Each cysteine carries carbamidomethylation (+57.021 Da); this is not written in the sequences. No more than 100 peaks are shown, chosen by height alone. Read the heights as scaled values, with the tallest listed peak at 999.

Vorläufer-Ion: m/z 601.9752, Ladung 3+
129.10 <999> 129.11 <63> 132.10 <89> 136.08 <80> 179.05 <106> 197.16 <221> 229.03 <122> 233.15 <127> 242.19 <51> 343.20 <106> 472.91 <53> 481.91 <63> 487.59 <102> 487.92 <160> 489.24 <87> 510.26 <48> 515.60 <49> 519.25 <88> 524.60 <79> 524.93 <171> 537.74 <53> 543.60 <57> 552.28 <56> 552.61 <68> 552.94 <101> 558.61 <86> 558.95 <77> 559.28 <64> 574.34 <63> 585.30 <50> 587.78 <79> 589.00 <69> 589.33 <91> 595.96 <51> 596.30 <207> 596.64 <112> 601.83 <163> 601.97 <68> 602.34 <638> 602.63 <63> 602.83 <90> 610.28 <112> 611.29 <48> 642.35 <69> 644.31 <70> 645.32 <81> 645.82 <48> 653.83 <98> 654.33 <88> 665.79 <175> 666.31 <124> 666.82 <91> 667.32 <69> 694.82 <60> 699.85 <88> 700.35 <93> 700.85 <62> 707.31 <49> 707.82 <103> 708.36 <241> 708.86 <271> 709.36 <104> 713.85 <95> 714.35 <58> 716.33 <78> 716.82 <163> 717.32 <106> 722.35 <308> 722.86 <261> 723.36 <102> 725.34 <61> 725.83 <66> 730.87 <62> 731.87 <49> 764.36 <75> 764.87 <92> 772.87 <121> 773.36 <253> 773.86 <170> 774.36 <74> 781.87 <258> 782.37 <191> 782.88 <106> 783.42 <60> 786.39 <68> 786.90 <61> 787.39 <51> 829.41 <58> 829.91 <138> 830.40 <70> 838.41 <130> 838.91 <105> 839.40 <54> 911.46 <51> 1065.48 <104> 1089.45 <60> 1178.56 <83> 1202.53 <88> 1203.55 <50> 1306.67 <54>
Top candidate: KILQCYRENTHQTL 99%
PTMs: only the fixed ones
Calculated monoisotopic mass: 1802.9098 Da
Error: -3.3 ppm
Matched intensity: 35%
Backbone bonds with an ion: 7 of 13
Peak annotations: 129.11 immonium R, 132.10 y1+, 136.08 immonium Y, 233.15 y2+, 242.19 b2+, 343.20 y3-H2O+, 595.96 precursor-H2O+++, 596.30 precursor-NH3+++, 645.32 b10-NH3++, 645.82 b10-NH3++ 13C, 653.83 b10++, 654.33 b10++ 13C, 713.85 b11-NH3++, 714.35 b11-NH3++ 13C, 716.33 y11-H2O++, 716.82 y11-NH3++, 717.32 y11-NH3++ 13C, 722.35 b11++, 722.86 b11++ 13C, 723.36 b11++ 13C2, 725.34 y11++, 772.87 y12-H2O++, 773.36 y12-NH3++, 773.86 y12-NH3++ 13C, 774.36 y12-NH3++ 13C2, 781.87 y12++, 782.37 y12++ 13C, 786.39 b12++, 786.90 b12++ 13C, 829.41 y13-H2O++, 829.91 y13-NH3++, 838.41 y13++, 838.91 y13++ 13C, 1306.67 b10+

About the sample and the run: The sample comes from Homo sapiens. Proteins were cut into peptides with Lys-N. Instrument: Orbitrap Eclipse (fragmentation by HCD).